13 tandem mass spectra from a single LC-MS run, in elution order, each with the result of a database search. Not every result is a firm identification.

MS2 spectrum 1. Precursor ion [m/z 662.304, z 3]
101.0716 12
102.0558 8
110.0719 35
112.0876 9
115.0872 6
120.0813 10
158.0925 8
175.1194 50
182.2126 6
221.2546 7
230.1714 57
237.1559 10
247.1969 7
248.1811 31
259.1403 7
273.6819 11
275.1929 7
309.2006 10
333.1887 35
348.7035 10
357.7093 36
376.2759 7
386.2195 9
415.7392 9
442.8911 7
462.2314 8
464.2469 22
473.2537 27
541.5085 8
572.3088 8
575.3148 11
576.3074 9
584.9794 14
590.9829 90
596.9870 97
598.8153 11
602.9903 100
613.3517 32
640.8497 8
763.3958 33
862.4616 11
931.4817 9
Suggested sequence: [TMT6plex]-SRTAS[Phospho]GSS[Phospho]VTSLEGTR
Estimated confidence: 0.65
Competing matches: [TMT6plex]-SRTAS[Phospho]GS[Phospho]SVTSLEGTR (confidence 0.15); [TMT6plex]-SRT[Phospho]ASGSS[Phospho]VTSLEGTR (confidence 0.10)
The site of the modification is ambiguous.
Ions assigned for the leading candidate:
102.0558 → immonium E
112.0876 → immonium R-NH3
158.0925 → y1-NH3
175.1194 → y1
230.1714 → whole tag
237.1559 → b2 2+
259.1403 → y2-NH3
333.1887 → y3
357.7093 → b5-H3PO4 2+
386.2195 → b6-H3PO4 2+
462.2314 → y4
575.3148 → y5
763.3958 → y7
862.4616 → y8
931.4817 → y9-H3PO4

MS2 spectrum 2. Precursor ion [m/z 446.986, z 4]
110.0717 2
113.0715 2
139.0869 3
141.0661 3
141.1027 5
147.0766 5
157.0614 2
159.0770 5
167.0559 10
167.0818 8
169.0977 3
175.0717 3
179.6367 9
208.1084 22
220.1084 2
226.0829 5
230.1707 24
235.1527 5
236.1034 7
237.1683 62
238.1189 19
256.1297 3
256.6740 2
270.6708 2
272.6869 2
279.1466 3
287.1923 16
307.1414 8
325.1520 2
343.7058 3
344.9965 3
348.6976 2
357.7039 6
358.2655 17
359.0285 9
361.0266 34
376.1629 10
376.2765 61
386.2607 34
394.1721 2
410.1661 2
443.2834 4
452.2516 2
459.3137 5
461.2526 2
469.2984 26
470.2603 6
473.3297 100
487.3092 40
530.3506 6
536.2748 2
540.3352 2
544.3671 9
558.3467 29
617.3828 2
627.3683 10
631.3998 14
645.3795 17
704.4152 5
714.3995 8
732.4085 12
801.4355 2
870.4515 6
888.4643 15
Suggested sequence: [TMT6plex]-GVTASSSS[Phospho]PASAPK[TMT6plex]
Estimated confidence: 0.75
Competing matches: [TMT6plex]-GVTASSS[Phospho]SPASAPK[TMT6plex] (confidence 0.10); [TMT6plex]-GVTASS[Phospho]SSPASAPK[TMT6plex] (confidence 0.10)
The site of the modification is ambiguous.
Ions assigned for the leading candidate:
141.0661 → int(AS-H2O)
141.1027 → int(PA-CO)
147.0766 → int(SS-CO)
157.0614 → int(SS-H2O)
159.0770 → int(AS)
169.0977 → int(PA)
175.0717 → int(SS)
230.1707 → whole tag
237.1683 → y2 2+
238.1189 → int(PAS-H2O)
256.1297 → int(PAS)
272.6869 → y3 2+
287.1923 → b1
358.2655 → a2
376.2765 → y1
386.2607 → b2
459.3137 → a3
469.2984 → b3-H2O
473.3297 → y2
487.3092 → b3
530.3506 → a4
540.3352 → b4-H2O
544.3671 → y3
558.3467 → b4
617.3828 → a5
627.3683 → b5-H2O
631.3998 → y4
645.3795 → b5
704.4152 → a6
714.3995 → b6-H2O
732.4085 → b6
801.4355 → b7-H2O
888.4643 → b8-H3PO4

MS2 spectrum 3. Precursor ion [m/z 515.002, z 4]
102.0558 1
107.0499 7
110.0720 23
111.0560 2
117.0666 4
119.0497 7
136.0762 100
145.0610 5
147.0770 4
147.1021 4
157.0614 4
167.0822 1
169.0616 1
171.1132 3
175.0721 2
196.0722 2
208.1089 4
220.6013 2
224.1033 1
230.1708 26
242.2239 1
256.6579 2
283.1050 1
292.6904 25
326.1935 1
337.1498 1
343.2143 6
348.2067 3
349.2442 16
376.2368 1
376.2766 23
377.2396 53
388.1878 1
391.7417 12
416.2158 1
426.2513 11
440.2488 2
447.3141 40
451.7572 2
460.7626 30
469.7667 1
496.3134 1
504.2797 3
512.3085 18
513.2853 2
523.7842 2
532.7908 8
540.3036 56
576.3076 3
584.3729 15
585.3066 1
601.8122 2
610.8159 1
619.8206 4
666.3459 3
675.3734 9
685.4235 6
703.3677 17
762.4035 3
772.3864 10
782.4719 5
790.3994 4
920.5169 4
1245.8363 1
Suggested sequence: [TMT6plex]-FYYSSGSSS[Phospho]PTHAK[TMT6plex]
Estimated confidence: 0.95
Calculated mass: 2055.9709 Da | Share of listed intensity explained: 81% | Bonds covered: 9 of 13
Ions assigned:
110.0720 → immonium H
117.0666 → int(SG-CO)
136.0762 → immonium Y
145.0610 → int(SG)
147.0770 → int(SS-CO)
157.0614 → int(SS-H2O)
175.0721 → int(SS)
230.1708 → whole tag
292.6904 → y3 2+
343.2143 → y4 2+
349.2442 → a1
376.2766 → y1
377.2396 → b1
391.7417 → y5 2+
426.2513 → y6-H3PO4 2+
447.3141 → y2
469.7667 → y7-H3PO4 2+
512.3085 → a2
513.2853 → y8-H3PO4 2+
540.3036 → b2
584.3729 → y3
585.3066 → y10-H3PO4 2+
675.3734 → a3
685.4235 → y4
703.3677 → b3
762.4035 → a4
772.3864 → b4-H2O
782.4719 → y5
790.3994 → b4

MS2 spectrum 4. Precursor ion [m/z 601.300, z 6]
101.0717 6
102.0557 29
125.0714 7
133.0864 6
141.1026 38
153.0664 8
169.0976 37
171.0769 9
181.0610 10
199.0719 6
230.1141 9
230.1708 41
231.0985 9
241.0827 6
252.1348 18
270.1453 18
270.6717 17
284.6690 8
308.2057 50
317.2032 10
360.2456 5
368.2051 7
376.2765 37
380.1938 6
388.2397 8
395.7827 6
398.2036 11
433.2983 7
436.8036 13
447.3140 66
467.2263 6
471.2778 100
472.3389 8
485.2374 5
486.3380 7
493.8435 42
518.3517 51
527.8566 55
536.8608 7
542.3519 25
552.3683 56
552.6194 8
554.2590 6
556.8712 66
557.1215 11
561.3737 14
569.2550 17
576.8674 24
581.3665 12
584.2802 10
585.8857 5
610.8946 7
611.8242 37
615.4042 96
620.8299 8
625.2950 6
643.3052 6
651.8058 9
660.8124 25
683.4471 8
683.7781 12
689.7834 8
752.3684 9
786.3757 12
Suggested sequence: [TMT6plex]-SAT[Phospho]PATDGRAT[Phospho]PATEESTVPATQSSALPAAK[TMT6plex]
Estimated confidence: 0.55
Competing matches: [TMT6plex]-SAT[Phospho]PAT[Phospho]DGRATPATEESTVPATQSSALPAAK[TMT6plex] (confidence 0.20)
The site of the modification is ambiguous.
Ions assigned for the leading candidate:
101.0717 → immonium Q
102.0557 → immonium E
230.1708 → whole tag
252.1348 → int(PAT-H2O)
270.1453 → int(PAT)
308.2057 → y4 2+
317.2032 → b1
360.2456 → a2
376.2765 → y1
388.2397 → b2
398.2036 → int(PATQ)
447.3140 → y2
471.2778 → b3-H3PO4
485.2374 → int(PATQS)
518.3517 → y3
569.2550 → b3
615.4042 → y4
660.8124 → b11-H3PO4 2+

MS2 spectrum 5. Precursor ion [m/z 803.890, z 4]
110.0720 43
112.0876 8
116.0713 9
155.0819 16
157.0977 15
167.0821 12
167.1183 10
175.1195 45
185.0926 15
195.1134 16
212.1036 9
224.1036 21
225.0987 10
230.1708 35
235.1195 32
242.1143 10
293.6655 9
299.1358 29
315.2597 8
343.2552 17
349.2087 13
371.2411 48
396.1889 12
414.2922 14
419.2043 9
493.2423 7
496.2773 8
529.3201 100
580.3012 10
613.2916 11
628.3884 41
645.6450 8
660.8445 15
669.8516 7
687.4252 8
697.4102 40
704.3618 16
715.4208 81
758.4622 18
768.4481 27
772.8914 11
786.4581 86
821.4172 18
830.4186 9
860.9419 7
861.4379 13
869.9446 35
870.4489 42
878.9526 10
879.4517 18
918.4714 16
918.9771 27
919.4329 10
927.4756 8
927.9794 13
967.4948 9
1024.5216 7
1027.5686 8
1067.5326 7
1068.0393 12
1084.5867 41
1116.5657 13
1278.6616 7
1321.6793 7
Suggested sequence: [TMT6plex]-LADVSAPSGGPPPPHS[Phospho]PYSGPPSRGS[Phospho]PVR
Estimated confidence: 0.65
Competing matches: [TMT6plex]-LADVSAPSGGPPPPHS[Phospho]PYSGPPS[Phospho]RGSPVR (confidence 0.15)
The site of the modification is ambiguous.
Ions assigned for the leading candidate:
110.0720 → immonium H
112.0876 → immonium R-NH3
155.0819 → int(GP)
157.0977 → int(PS-CO)
167.0821 → int(PS-H2O)
167.1183 → int(PP-CO)
175.1195 → y1
185.0926 → int(PS)
195.1134 → int(PP)
212.1036 → int(GGP)
224.1036 → int(PSG-H2O)
230.1708 → whole tag
235.1195 → int(PH)
242.1143 → int(PSG)
299.1358 → int(PSGG)
315.2597 → a1
343.2552 → b1
371.2411 → y3
396.1889 → int(PSGGP)
414.2922 → b2
493.2423 → int(PSGGPP)
496.2773 → y10-H3PO4 2+
529.3201 → b3
628.3884 → b4
669.8516 → y13-H3PO4 2+
687.4252 → a5
697.4102 → b5-H2O
715.4208 → b5
758.4622 → a6
768.4481 → b6-H2O
786.4581 → b6
1027.5686 → b9
1084.5867 → b10

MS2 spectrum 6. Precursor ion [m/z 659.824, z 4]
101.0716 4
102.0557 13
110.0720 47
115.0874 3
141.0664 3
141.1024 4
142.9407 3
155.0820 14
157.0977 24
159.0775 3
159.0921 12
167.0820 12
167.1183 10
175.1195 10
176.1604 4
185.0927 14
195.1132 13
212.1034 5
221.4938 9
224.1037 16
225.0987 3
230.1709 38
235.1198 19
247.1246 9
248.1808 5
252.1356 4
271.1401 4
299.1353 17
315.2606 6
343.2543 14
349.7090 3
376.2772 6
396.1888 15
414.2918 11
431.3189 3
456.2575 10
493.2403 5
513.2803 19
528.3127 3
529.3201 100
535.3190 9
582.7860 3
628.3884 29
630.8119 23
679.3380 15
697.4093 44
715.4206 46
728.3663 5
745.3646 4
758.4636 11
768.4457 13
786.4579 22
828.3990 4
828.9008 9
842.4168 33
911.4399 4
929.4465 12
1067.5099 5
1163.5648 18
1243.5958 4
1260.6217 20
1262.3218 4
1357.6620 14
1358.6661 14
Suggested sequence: [TMT6plex]-LADVSAPSGGPPPPHSPYS[Phospho]GPPSR
Estimated confidence: 0.95
Calculated mass: 2635.2635 Da | Share of listed intensity explained: 84% | Bonds covered: 9 of 23
Ions assigned:
110.0720 → immonium H
141.0664 → int(SA-H2O)
155.0820 → int(GP)
157.0977 → int(PS-CO)
159.0775 → int(SA)
167.0820 → int(PS-H2O)
167.1183 → int(PP-CO)
175.1195 → y1
185.0927 → int(PS)
195.1132 → int(PP)
212.1034 → int(GGP)
225.0987 → int(HS)
230.1709 → whole tag
235.1198 → int(PH)
252.1356 → int(GPP)
299.1353 → int(PSGG)
315.2606 → a1
343.2543 → b1
396.1888 → int(PSGGP)
414.2918 → b2
456.2575 → y4
493.2403 → int(PSGGPP)
513.2803 → y5
529.3201 → b3
628.3884 → b4
630.8119 → y12-H3PO4 2+
679.3380 → y13-H3PO4 2+
697.4093 → b5-H2O
715.4206 → b5
745.3646 → y7-H3PO4
758.4636 → a6
768.4457 → b6-H2O
786.4579 → b6
828.3990 → y17-H3PO4 2+
842.4168 → y8-H3PO4
929.4465 → y9-H3PO4
1163.5648 → y11-H3PO4
1260.6217 → y12-H3PO4
1357.6620 → y13-H3PO4
1358.6661 → y13-H3PO4 13C

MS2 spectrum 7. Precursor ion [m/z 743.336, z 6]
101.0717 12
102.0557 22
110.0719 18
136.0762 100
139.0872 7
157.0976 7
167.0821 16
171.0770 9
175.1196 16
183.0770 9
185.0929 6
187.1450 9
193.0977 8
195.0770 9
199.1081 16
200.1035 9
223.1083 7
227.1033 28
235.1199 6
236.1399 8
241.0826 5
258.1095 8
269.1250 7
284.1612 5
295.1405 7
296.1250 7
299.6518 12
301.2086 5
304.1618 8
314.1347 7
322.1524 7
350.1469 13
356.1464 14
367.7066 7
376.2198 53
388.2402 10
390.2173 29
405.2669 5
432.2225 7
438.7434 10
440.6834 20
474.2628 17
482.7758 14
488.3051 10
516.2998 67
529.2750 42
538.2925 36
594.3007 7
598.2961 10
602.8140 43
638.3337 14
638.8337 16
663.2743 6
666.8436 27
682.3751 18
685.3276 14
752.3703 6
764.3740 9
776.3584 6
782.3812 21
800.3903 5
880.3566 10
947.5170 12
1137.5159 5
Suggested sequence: [TMT6plex]-ASQPS[Phospho]PPAQEAGYSTLAQSYTPDHPSELPEEPSS[Phospho]PQER
Estimated confidence: 0.90
Calculated mass: 4453.9468 Da | Share of listed intensity explained: 60% | Bonds covered: 8 of 37
Ions assigned:
101.0717 → immonium Q
102.0557 → immonium E
110.0719 → immonium H
136.0762 → immonium Y
157.0976 → int(PS-CO)
167.0821 → int(PS-H2O)
175.1196 → y1
185.0929 → int(PS)
199.1081 → int(TP)
200.1035 → int(AQ)
227.1033 → int(PE)
235.1199 → int(HP)
258.1095 → int(QE)
296.1250 → int(TPD-H2O)
299.6518 → y5-H3PO4 2+
301.2086 → b1
304.1618 → y2
314.1347 → int(TPD)
322.1524 → int(HPS)
350.1469 → int(PDH)
356.1464 → int(PEE)
388.2402 → b2
432.2225 → y3
440.6834 → y7 2+
488.3051 → a3
516.2998 → b3
529.2750 → y4
598.2961 → y5-H3PO4
663.2743 → int(PDHPSE)
682.3751 → b5-H3PO4
685.3276 → y6-H3PO4
782.3812 → y7-H3PO4
880.3566 → y7
947.5170 → b8-H3PO4

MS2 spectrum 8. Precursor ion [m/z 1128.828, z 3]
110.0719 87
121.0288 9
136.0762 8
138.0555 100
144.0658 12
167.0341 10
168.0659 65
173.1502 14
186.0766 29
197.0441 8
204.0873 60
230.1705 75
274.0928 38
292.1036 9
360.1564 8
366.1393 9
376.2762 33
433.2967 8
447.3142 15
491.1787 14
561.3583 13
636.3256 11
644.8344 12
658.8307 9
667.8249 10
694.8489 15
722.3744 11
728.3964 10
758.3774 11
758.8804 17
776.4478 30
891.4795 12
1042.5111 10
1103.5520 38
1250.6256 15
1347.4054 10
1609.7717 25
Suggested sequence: [TMT6plex]-M[Oxidation]GQAGS[Phospho]TISNS[Phospho]HAQPFDFPDDSQNAK[TMT6plex]
Estimated confidence: 0.25
Competing matches: [TMT6plex]-M[Oxidation]GQAGS[Phospho]TIS[Phospho]NSHAQPFDFPDDSQNAK[TMT6plex] (confidence 0.20); [TMT6plex]-M[Oxidation]GQAGST[Phospho]ISNS[Phospho]HAQPFDFPDDSQNAK[TMT6plex] (confidence 0.10); [TMT6plex]-M[Oxidation]GQAGS[Phospho]T[Phospho]ISNSHAQPFDFPDDSQNAK[TMT6plex] (confidence 0.10)
The site of the modification is ambiguous.
Ions assigned for the leading candidate:
110.0719 → immonium H
230.1705 → whole tag
360.1564 → int(PFD)
376.2762 → y1
447.3142 → y2
561.3583 → y3
776.4478 → y5
891.4795 → y6
1103.5520 → y8
1250.6256 → y9
1609.7717 → y12

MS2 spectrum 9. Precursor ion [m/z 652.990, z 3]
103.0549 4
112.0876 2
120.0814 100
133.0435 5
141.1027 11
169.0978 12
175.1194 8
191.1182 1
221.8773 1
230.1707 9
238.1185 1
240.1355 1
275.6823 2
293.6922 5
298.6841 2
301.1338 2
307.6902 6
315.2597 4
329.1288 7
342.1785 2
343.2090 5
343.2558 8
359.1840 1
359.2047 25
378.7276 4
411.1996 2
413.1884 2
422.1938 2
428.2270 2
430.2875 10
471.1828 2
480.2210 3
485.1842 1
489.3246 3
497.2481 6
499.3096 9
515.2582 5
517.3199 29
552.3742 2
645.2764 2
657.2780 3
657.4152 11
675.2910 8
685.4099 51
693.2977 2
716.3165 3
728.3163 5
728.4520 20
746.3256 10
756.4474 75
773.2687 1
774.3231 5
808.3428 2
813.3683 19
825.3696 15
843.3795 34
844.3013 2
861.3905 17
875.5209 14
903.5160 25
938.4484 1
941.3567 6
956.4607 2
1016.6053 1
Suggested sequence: [TMT6plex]-LSSPAAFLPAC[Carbamidomethyl]SS[Phospho]PSR
Estimated confidence: 0.95
Calculated mass: 1955.9379 Da | Share of listed intensity explained: 80% | Bonds covered: 11 of 15
Ions assigned:
112.0876 → immonium R-NH3
120.0814 → immonium F
133.0435 → immonium C(cam)
141.1027 → int(PA-CO)
169.0978 → int(PA)
175.1194 → y1
230.1707 → whole tag
240.1355 → int(PAA)
315.2597 → a1
329.1288 → int(PAC[Carbamidomethyl])
342.1785 → y3-NH3
343.2558 → b1
359.2047 → y3
422.1938 → y8-H3PO4 2+
428.2270 → y4-H3PO4
430.2875 → b2
471.1828 → y8 2+
489.3246 → a3
499.3096 → b3-H2O
515.2582 → y5-H3PO4
517.3199 → b3
657.4152 → a5
675.2910 → y6-H3PO4
685.4099 → b5
728.4520 → a6
746.3256 → y7-H3PO4
756.4474 → b6
773.2687 → y6
843.3795 → y8-H3PO4
844.3013 → y7
875.5209 → a7
903.5160 → b7
941.3567 → y8
956.4607 → y9-H3PO4
1016.6053 → b8

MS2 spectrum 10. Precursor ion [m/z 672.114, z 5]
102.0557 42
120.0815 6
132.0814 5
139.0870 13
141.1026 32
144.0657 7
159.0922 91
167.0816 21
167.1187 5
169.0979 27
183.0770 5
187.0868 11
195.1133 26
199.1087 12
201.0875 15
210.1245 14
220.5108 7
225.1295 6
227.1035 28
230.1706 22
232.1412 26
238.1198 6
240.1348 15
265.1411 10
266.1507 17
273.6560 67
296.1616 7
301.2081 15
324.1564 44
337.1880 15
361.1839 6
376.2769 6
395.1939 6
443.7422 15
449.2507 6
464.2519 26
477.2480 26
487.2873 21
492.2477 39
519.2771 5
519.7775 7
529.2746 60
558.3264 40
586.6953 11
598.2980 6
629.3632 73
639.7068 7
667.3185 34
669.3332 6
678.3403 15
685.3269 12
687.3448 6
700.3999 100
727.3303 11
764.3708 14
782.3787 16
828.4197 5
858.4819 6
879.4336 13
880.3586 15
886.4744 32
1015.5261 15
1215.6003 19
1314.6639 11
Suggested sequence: [TMT6plex]-AWAAAWEAEVPPEPAPPAAAS[Phospho]PPSS[Phospho]PAEGR
Estimated confidence: 0.95
Calculated mass: 3355.5155 Da | Share of listed intensity explained: 72% | Bonds covered: 13 of 29
Ions assigned:
102.0557 → immonium E
141.1026 → int(PA-CO)
159.0922 → immonium W
167.1187 → int(PP-CO)
169.0979 → int(PA)
183.0770 → int(EA-H2O)
195.1133 → int(PP)
199.1087 → int(PE-CO)
201.0875 → int(EA)
227.1035 → int(PE)
230.1706 → whole tag
232.1412 → y2
240.1348 → int(PAA)
265.1411 → y5 2+
266.1507 → int(PAP)
301.2081 → b1
324.1564 → int(PPE)
337.1880 → int(APPA)
361.1839 → y3
395.1939 → int(PEPA)
487.2873 → b2
492.2477 → int(PPEPA)
529.2746 → y5
558.3264 → b3
598.2980 → y6-H3PO4
629.3632 → b4
685.3269 → y7-H3PO4
700.3999 → b5
727.3303 → y15-H3PO4 2+
782.3787 → y8-H3PO4
858.4819 → a6
879.4336 → y9-H3PO4
880.3586 → y8
886.4744 → b6
1015.5261 → b7
1215.6003 → b9
1314.6639 → b10

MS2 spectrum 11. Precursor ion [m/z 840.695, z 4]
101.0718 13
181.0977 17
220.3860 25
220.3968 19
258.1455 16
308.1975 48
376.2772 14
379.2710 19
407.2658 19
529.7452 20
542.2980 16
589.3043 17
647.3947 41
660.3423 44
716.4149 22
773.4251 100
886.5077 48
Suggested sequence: [TMT6plex]-ETEALLQSIGISPEPPLVPTPM[Oxidation]S[Phospho]PSSK[TMT6plex]
Estimated confidence: 0.85
Calculated mass: 3358.7389 Da | Share of listed intensity explained: 81% | Bonds covered: 7 of 26
Ions assigned:
101.0718 → immonium Q
258.1455 → int(SIG)
308.1975 → int(PPL)
376.2772 → y1
407.2658 → int(PPLV)
529.7452 → y7 2+
589.3043 → b3
647.3947 → y4
660.3423 → b4
716.4149 → y5-H3PO4
773.4251 → b5
886.5077 → b6

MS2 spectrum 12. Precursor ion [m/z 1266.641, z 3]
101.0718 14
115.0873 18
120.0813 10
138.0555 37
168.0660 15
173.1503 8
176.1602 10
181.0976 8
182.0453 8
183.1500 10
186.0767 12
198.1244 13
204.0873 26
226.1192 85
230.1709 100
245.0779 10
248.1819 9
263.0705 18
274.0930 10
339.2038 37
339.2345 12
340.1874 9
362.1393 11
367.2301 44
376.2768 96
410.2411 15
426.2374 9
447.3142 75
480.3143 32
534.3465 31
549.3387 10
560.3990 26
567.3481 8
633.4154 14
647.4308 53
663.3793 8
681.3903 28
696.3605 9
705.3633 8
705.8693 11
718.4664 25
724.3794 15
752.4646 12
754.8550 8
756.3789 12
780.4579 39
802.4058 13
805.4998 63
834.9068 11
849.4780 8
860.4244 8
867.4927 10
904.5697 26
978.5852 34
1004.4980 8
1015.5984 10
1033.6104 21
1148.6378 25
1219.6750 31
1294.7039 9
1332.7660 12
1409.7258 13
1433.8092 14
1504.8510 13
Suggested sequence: [TMT6plex]-HLSNVSS[Phospho]TGSIDM[Oxidation]VDSPQLATLADEVSASLAK[TMT6plex]
Estimated confidence: 0.30
Competing matches: [TMT6plex]-HLSNVSSTGS[Phospho]IDM[Oxidation]VDSPQLATLADEVSASLAK[TMT6plex] (confidence 0.30); [TMT6plex]-HLSNVSST[Phospho]GSIDM[Oxidation]VDSPQLATLADEVSASLAK[TMT6plex] (confidence 0.25); [TMT6plex]-HLSNVSSTGSIDM[Oxidation]VDS[Phospho]PQLATLADEVSASLAK[TMT6plex] (confidence 0.10)
The site of the modification is ambiguous.
Ions assigned for the leading candidate:
101.0718 → immonium Q
198.1244 → int(PQ-CO)
226.1192 → int(PQ)
230.1709 → whole tag
245.0779 → int(DE)
263.0705 → int(DM[Oxidation])
339.2038 → int(PQL)
339.2345 → a1
362.1393 → int(DM[Oxidation]V)
367.2301 → b1
376.2768 → y1
410.2411 → int(PQLA)
426.2374 → int(SPQL)
447.3142 → y2
480.3143 → b2
549.3387 → b3-H2O
560.3990 → y3
567.3481 → b3
647.4308 → y4
663.3793 → b4-H2O
681.3903 → b4
705.3633 → b12-H3PO4 2+
705.8693 → b12-H3PO4 2+ 13C
718.4664 → y5
752.4646 → a5
780.4579 → b5
805.4998 → y6
849.4780 → b6-H2O
867.4927 → b6
904.5697 → y7
1015.5984 → y8-H2O
1033.6104 → y8
1148.6378 → y9
1219.6750 → y10
1294.7039 → b11-H3PO4
1332.7660 → y11
1409.7258 → b12-H3PO4
1433.8092 → y12
1504.8510 → y13

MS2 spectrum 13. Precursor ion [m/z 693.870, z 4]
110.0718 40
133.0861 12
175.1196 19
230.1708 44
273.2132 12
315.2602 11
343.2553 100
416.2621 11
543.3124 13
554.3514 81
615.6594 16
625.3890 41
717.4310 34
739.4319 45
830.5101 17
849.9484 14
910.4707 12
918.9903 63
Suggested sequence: [TMT6plex]-IPNANVSGSHRGS[Phospho]VQELSTIQIR
Estimated confidence: 0.35
Competing matches: [TMT6plex]-IPNANVSGS[Phospho]HRGSVQELSTIQIR (confidence 0.30); [TMT6plex]-IPNANVS[Phospho]GSHRGSVQELSTIQIR (confidence 0.30)
The site of the modification is ambiguous.
Ions assigned for the leading candidate:
110.0718 → immonium H
175.1196 → y1
230.1708 → whole tag
315.2602 → a1
343.2553 → b1
416.2621 → y3
554.3514 → b3
625.3890 → b4
717.4310 → y6
739.4319 → b5
830.5101 → y7
918.9903 → y17-H3PO4 2+

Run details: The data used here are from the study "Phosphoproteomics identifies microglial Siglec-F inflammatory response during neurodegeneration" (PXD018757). Sample species: Mus musculus. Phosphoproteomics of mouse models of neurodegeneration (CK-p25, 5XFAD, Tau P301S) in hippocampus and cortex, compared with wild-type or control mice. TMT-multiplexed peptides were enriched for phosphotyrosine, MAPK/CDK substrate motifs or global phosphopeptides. Recorded for this sample: method: TMT labelled, phosphopeptide enrichment, LC-MS/MS. Proteins were proteolysed with trypsin. Frag. method: HCD.